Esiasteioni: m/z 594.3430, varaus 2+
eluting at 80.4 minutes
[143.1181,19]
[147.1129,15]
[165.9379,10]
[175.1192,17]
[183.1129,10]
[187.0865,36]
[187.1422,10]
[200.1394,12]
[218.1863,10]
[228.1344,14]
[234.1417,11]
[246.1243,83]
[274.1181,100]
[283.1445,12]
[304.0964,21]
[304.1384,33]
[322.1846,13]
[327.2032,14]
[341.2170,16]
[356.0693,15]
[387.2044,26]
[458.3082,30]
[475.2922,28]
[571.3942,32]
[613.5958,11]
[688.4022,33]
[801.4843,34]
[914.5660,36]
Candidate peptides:
1. SWLLNVIQSK, 0.99
Chemical formula: C55H90N14O15; Monoisotopic mass: 1186.6710 Da; Mass error: +0.4 ppm; Cleavages seen: 6 of 9; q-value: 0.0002; Source protein: Nuclear RNA export factor 1 (NXF1, Q1RMS5); Observed mass: 1186.671 Da
Labelled peaks:
- y1, 147.1129
- y2, 234.1417
- y4, 475.2922
- y6, 688.4022
- y7, 801.4843
- y8, 914.5660
- b2, 274.1181
- b3, 387.2044
- a2, 246.1243
- LN-28 internal, 200.1394
- LN internal, 228.1344
- LNV internal, 327.2032
- LLN internal, 341.2170

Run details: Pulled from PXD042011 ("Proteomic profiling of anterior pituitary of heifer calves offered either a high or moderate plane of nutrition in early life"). Sampled organism(s): Bos taurus. The sample: material: anterior pituitary; time: 21 weeks of age. The digest was prepared with trypsin. Tandem mass spectra were obtained on Q Exactive HF by means of HCD fragmentation.